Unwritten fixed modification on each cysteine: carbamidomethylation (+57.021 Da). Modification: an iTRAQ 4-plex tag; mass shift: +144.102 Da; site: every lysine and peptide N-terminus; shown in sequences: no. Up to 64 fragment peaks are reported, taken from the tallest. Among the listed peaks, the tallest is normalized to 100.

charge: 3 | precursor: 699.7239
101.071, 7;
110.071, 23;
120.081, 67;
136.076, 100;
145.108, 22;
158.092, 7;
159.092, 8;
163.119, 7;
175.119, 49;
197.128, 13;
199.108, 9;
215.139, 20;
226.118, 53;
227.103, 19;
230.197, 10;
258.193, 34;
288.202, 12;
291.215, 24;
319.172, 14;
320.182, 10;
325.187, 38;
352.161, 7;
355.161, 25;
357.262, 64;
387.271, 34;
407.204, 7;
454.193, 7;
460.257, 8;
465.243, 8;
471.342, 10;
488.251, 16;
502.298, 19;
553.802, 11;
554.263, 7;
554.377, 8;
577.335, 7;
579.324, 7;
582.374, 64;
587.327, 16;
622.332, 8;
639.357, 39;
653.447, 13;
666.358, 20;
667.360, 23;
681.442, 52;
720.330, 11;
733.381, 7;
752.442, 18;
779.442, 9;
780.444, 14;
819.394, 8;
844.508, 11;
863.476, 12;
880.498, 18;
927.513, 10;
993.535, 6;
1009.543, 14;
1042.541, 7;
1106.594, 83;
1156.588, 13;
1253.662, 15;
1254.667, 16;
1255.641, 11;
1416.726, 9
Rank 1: LVPQVYFPEQIHDVIR
Match probability: 0.99
Mods: only the fixed ones
Calculated mass: 2096.1540 Da
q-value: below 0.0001
Taxon: Mus musculus
Ions assigned: 175.119 is y1, 288.202 is y2, 387.271 is y3, 502.298 is y4, 639.357 is y5, 320.182 is y5++, 752.442 is y6, 880.498 is y7, 1009.543 is y8, 1106.594 is y9, 553.802 is y9++, 1253.662 is y10, 1416.726 is y11, 258.193 is b1, 357.262 is b2, 582.374 is b4, 681.442 is b5, 844.508 is b6, 158.092 is y1-NH3, 622.332 is y5-NH3, 863.476 is y7-NH3, 230.197 is a1, 554.377 is a4, 653.447 is a5, 197.128 is internal VP, 199.108 is internal PE-CO, 226.118 is internal PQ, 227.103 is internal PE, 325.187 is internal VPQ, 352.161 is internal HDV, 355.161 is internal PEQ, 465.243 is internal IHDV, 488.251 is internal PQVY, 720.330 is internal PEQIHD, 101.071 is immonium Q, 110.071 is immonium H, 120.081 is immonium F, 136.076 is immonium Y, 145.108 is intact tag, 1254.667 is y10 iso1

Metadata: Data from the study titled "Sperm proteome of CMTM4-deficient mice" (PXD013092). The sample analysed here came from Mus musculus. The proteins underwent trypsin digestion. Run on Q Exactive.